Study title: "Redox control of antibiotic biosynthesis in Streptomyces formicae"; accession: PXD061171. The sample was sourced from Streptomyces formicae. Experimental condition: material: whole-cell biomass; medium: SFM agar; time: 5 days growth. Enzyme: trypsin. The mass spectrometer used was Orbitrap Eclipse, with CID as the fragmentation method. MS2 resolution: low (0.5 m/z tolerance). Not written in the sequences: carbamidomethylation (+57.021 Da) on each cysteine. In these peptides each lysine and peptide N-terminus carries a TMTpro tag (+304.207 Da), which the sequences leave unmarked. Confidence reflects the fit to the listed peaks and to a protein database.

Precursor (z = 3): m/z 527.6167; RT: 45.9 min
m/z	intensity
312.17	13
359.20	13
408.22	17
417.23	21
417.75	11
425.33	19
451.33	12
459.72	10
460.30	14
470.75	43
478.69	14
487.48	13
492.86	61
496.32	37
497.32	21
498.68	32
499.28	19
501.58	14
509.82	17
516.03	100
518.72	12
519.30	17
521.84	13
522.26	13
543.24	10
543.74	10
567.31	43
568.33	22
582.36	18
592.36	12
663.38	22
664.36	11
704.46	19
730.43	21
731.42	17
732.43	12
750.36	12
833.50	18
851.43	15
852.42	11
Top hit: TEGASTYAALHR, confident
Bond coverage: 8 of 11; Source protein: Altered inheritance of mitochondria protein 6 (KY5_0770c, A0A291Q2Q2); Location: 129-140; Observed mass: 1579.828 Da
Matched peaks:
| m/z | ion |
|---|---|
| 567.31 | y5 |
| 496.32 | y4 |
| 498.68 | b7-H2O^2 |
| 663.38 | b4 |
| 730.43 | y6 |
| 425.33 | y3 |
| 833.50 | b6-H2O |
| 408.22 | y3-NH3 |
| 851.43 | b6 |
| 312.17 | y2 |
| 521.84 | precursor-H2O^3 |
| 592.36 | b3 |
| 750.36 | b5 |
| 664.36 | b4+i |
| 543.24 | b8^2 |
| 459.72 | y8^2 |